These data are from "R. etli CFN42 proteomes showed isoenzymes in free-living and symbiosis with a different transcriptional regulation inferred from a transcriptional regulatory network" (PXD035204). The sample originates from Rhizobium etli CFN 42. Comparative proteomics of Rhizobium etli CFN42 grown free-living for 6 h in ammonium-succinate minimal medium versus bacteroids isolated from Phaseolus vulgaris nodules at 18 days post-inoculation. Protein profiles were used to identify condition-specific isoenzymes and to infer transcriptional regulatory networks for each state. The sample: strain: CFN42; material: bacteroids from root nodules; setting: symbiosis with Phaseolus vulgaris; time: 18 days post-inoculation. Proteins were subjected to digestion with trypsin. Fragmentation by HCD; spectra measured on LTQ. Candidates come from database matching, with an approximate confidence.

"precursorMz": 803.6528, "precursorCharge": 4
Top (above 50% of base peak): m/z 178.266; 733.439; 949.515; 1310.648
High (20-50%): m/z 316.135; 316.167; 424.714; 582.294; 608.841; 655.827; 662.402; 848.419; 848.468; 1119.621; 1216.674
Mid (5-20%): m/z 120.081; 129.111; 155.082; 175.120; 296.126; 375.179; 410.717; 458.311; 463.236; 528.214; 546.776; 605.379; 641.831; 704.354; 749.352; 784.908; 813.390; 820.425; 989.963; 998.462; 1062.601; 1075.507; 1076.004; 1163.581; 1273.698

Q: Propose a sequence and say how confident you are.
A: HNVFGHGVPFAFPMSPDTGPGLTDAGFALVR
Confidence in the match: almost certain, 99%
Next best: none

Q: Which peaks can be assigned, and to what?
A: y1 +R at 175.120 | y4 +ALV at 458.311 | y5 +F at 605.379 | y6 +G at 662.402 | y7 +A at 733.439 | y8 +D at 848.468 | y9 +T at 949.515 | y10 +L at 1062.601 | y11 +G at 1119.621 | y12 +P at 1216.674 | y12++ at 608.841 | y13 +G at 1273.698 | b7 at 749.352 | b7++ at 375.179 | b8 +V at 848.419 | b8++ at 424.714 | b10++ +PF at 546.776 | b11 +A at 1163.581 | b11++ at 582.294 | b12 +F at 1310.648 | b12++ at 655.827 | b13++ +P at 704.354 | b15++ +MS at 813.390 | b19++ at 998.462 | b21++ +PG at 1075.507 | y16-H2O++ at 784.908 | b19-NH3++ at 989.963 | a8 at 820.425 | GP internal at 155.082 | PMS internal at 316.135 | PFA internal at 316.167 | PFAF internal at 463.236 | PMSPD internal at 528.214 | immonium F at 120.081 | b21++ M+1 at 1076.004

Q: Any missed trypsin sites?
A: The peptide contains none.

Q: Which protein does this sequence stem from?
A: Membrane dipeptidase protein (RHE_CH03991, Q2K351), residues 161 to 191.

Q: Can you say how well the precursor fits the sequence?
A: Computed m/z 803.6500, giving +3.5 ppm error.

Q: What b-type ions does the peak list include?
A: b7, b8, b10, b11, b12, b13, b15, b19 and b21.